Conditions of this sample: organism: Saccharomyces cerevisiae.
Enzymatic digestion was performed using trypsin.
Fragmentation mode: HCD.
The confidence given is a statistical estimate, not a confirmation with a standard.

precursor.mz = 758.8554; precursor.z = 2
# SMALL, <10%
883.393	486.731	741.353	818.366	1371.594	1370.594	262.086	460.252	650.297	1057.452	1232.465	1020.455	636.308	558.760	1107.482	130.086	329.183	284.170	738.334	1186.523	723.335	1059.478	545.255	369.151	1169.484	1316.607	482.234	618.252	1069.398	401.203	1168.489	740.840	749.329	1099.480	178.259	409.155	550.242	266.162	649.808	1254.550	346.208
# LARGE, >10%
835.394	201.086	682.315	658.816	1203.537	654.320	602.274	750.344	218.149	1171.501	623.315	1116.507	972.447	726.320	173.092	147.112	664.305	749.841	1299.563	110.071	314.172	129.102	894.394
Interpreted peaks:
147.112: y(1)+
218.149: y(2)+
346.208: y(3)+
460.252: y(4)+
623.315: y(5)+
738.334: y(6)+
835.394: y(7)+
972.447: y(8)+
486.731: y(8)++
1059.478: y(9)+
1116.507: y(10)+
558.760: y(10)++
1203.537: y(11)+
602.274: y(11)++
1316.607: y(12)+
658.816: y(12)++
723.335: y(13)++
201.086: b(2)+
314.172: b(3)+
401.203: b(4)+
545.255: b(6)+
682.315: b(7)+
894.394: b(9)+
1057.452: b(10)+
1171.501: b(11)+
1299.563: b(12)+
1370.594: b(13)+
129.102: y(1)-H2O+
130.086: y(1)-NH3+
329.183: y(3)-NH3+
818.366: y(7)-NH3+
1099.480: y(10)-NH3+
550.242: y(10)-NH3++
1186.523: y(11)-NH3+
649.808: y(12)-H2O++
650.297: y(12)-NH3++
664.305: b(7)-H2O+
173.092: a(2)+
654.320: a(7)+
749.841: precursor-H2O++
750.344: precursor-NH3++
369.151: SGSH internal
618.252: PDYNQ internal
110.071: imm. H
1371.594: b(13)+ iso1
Best hit: AELSGSHPDYNQAK [confident, 99%]
Calculated mass: 1515.6954 Da
Mass error: +0.6 ppm
Intensity explained: 83%
Peptide ends: one end was not made by the enzyme
Order not shown by the fragments: none